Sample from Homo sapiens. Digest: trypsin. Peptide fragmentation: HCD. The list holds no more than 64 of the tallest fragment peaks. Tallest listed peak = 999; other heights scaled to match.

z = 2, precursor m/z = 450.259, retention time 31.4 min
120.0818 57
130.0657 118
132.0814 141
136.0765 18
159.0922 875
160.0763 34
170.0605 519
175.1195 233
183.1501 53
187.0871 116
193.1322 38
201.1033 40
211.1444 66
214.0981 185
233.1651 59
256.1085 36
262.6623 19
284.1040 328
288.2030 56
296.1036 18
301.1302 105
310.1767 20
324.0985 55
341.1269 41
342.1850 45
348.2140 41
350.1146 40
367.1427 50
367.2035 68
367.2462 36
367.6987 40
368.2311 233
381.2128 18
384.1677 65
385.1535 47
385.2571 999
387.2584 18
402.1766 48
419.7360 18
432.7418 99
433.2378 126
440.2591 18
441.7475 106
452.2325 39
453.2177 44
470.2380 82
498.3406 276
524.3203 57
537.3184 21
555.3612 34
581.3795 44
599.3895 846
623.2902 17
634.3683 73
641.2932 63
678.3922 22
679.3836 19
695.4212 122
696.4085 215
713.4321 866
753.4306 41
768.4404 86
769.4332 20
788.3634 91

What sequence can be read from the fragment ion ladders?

Precursor m/z 450.259 at 2+ works out to 898.503 Da neutral mass.

y series read C-terminus first; origin at water plus a proton (19.018):
y1 175.1195: +156.1017 = R
y2 288.2030: +113.0835 = L/I
y3 385.2571: +97.0541 = P
y4 498.3406: +113.0835 = L/I
y5 599.3895: +101.0489 = T
y6 713.4321: +114.0426 = N
Delta (MH+ - last y): 186.08 = W

b series, read from the N-terminus, beginning at a proton (1.007):
b2 301.1302: +300.1229 = possibly H + Y, or N + W
b3 402.1766: +101.0464 = T

Matched to WNTIPLR, 898.502 Da calc. Caveat: nothing in these steps tells L from I.

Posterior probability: 0.99
Explained peaks: y1 (175.1195); y2 (288.2030); y3 (385.2571); y4 (498.3406); y5 (599.3895); y6 (713.4321); b2 (301.1302); b3 (402.1766); y3-H2O (367.2462); y3-NH3 (368.2311); y5-H2O (581.3795); y6-H2O (695.4212); y6-NH3 (696.4085); y6-H2O^2+ (348.2140); b2-NH3 (284.1040); b3-H2O (384.1677); b3-NH3 (385.1535); precursor-NH3^2+ (441.7475); internal-IP-CO (183.1501); internal-IP (211.1444); immonium W (159.0922)
Probably mixed in: MPLPAPSLSHQPPPAPR, 4+, precursor 448.99. Ions: b3 (342.1850); y4 (440.2591); y5 (537.3184); y6 (634.3683)